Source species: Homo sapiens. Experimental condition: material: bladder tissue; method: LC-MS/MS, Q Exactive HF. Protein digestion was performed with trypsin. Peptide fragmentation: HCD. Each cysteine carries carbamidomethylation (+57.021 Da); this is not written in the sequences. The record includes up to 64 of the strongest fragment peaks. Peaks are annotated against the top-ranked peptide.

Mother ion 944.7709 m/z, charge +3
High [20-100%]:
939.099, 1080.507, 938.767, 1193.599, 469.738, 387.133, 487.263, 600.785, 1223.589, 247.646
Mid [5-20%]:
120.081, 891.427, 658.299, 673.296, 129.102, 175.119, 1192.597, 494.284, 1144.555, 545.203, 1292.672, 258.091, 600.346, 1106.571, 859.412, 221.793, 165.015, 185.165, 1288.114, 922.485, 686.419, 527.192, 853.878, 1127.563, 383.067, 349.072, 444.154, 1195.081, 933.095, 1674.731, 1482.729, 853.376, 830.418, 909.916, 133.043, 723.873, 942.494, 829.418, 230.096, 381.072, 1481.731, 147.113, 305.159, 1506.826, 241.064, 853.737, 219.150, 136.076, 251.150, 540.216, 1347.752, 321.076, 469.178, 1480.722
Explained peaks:
y1 +R: 175.119
y3 +YR: 494.284
y3++: 247.646
y4++ +D: 305.159
y7++ +VTE: 469.738
y9++ +FD: 600.785
y10++ +D: 658.299
y14++: 853.376
y15++ +I: 909.916
y18++ +PML: 1080.507
y19++ +K: 1144.555
y20++ +T: 1195.081
y21++ +G: 1223.589
y22++ +E: 1288.114
y23+++ +P: 891.427
b2 +CP: 258.091
b3 +E: 387.133
b4 +G: 444.154
b5 +T: 545.203
b6 +K: 673.296
b10: 1127.563
b5-H2O: 527.192
a1: 133.043
a2: 230.096
p-H2O+++: 938.767
p-NH3+++: 939.099
immonium F: 120.081
immonium Y: 136.076
y14++ M+1: 853.878
Potential peptides:
* CPEGTKPMLIFAGDDFDVTEDYRR | 99%
Molecular formula: C123H186N32O41S2
Calculated mass: 2831.2895 Da
Error: +0.5 ppm
Share of listed intensity explained: 64%
Source protein: Ribosome production factor 2 homolog (RPF2, Q9H7B2)
Residues whose order the peaks leave open: P7-L9, F11-D14, F16-D17, V18-E20, Y22-R23